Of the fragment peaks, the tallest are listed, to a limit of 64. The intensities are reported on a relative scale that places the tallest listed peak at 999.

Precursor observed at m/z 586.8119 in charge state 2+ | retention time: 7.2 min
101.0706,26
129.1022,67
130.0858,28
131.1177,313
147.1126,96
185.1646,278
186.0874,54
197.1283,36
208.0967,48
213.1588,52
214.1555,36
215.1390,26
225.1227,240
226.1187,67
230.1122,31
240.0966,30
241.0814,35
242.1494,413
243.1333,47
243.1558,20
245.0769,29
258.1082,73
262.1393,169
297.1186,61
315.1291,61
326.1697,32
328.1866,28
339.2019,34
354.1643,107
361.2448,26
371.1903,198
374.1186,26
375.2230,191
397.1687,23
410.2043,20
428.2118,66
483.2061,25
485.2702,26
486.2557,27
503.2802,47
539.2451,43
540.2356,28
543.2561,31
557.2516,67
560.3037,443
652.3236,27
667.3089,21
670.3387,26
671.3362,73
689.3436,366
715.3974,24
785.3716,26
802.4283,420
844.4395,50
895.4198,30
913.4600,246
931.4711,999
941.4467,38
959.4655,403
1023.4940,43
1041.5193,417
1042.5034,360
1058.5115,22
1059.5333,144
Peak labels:
147.11 → y(1)
262.14 → y(2)
375.22 → y(3)
503.28 → y(4)
560.30 → y(5)
689.34 → y(6)
802.43 → y(7)
931.47 → y(8)
1059.53 → y(9)
242.15 → b(2)
371.19 → b(3)
670.34 → b(6)
129.10 → y(1)-H2O
130.09 → y(1)-NH3
485.27 → y(4)-H2O
486.26 → y(4)-NH3
671.34 → y(6)-H2O
913.46 → y(8)-H2O
1041.52 → y(9)-H2O
1042.50 → y(9)-NH3
225.12 → b(2)-NH3
354.16 → b(3)-NH3
652.32 → b(6)-H2O
214.16 → a(2)
186.09 → internal-GQ
215.14 → internal-EL-CO
230.11 → internal-QE-CO
240.10 → internal-QE-H2O
243.13 → internal-EL
258.11 → internal-QE
297.12 → internal-EGQ-H2O
315.13 → internal-EGQ
428.21 → internal-LEGQ
101.07 → imm Q
Best hit: IQELEGQLDK - 99%
PTMs: none; Elemental formula: C50H85N13O19; Precursor mass error: +0.7 ppm; Explained intensity: 75%; Cleavages seen: 9 of 9

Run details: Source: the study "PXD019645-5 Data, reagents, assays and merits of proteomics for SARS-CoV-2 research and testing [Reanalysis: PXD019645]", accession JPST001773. Protease used: trypsin. Source instrument: Orbitrap Fusion Lumos.